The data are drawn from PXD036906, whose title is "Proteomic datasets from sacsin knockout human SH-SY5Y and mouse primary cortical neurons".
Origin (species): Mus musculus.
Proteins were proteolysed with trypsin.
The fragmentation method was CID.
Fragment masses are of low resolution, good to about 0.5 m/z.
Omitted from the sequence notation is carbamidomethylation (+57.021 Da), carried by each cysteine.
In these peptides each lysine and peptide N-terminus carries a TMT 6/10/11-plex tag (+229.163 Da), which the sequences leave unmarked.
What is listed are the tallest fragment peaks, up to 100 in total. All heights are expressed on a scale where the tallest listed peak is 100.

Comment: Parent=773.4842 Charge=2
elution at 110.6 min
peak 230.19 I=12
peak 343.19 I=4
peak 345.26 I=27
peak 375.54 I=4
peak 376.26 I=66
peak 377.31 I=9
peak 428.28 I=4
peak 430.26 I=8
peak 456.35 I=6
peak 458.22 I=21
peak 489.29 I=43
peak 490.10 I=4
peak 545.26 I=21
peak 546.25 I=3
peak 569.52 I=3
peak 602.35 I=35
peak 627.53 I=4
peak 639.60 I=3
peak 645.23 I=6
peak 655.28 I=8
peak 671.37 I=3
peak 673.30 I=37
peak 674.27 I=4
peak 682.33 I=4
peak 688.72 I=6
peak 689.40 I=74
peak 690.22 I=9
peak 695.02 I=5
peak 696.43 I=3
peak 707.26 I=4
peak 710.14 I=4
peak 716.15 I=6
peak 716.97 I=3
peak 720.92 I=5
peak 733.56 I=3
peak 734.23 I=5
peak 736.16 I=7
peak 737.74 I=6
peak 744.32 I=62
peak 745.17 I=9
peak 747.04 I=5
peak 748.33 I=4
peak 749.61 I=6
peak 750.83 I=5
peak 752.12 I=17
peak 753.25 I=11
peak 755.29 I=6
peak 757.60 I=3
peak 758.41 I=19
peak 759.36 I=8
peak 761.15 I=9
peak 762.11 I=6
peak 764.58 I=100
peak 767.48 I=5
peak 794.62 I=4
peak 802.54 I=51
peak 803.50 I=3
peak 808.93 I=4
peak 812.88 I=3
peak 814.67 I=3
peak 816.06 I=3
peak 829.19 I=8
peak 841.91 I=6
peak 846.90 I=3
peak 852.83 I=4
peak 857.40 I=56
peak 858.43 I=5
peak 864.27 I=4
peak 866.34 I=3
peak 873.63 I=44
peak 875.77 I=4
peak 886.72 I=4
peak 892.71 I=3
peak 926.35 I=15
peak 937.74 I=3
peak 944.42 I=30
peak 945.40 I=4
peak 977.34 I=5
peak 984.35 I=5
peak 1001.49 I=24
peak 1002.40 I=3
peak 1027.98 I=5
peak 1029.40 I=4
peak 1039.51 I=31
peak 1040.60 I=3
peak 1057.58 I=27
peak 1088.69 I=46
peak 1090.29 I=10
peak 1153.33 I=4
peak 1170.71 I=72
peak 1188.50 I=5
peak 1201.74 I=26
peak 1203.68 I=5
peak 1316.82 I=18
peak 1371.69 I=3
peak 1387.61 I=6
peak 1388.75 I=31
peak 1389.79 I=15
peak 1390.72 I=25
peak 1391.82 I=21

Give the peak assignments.
- p-H2O^2+, 764.58
- y4, 689.40
- b9, 1170.71
- y1, 376.26
- b5, 744.32
- b6, 857.40
- y5, 802.54
- y8, 1088.69
- y6, 873.63
- y2, 489.29
- b4, 673.30
- y3, 602.35
- b8-H2O, 1039.51
- b7, 944.42
- b1, 345.26
- b8, 1057.58
- y9, 1201.74
- y7, 1001.49
- b2, 458.22
- b3, 545.26
- y4 isotope, 690.22
- b5 isotope, 745.17
- y1 isotope, 377.31
- b4-H2O, 655.28
- a2, 430.26
- a4, 645.23
- b6 isotope, 858.43
- y2 isotope, 490.10
- b7 isotope, 945.40
- b4 isotope, 674.27
- y5 isotope, 803.50
- b3 isotope, 546.25
- y4-H2O, 671.37
- y7 isotope, 1002.40

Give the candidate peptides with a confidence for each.
DLSQALSLIK - 99%

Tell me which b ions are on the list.
b1, b2, b3, b4, b5, b6, b7, b8 and b9.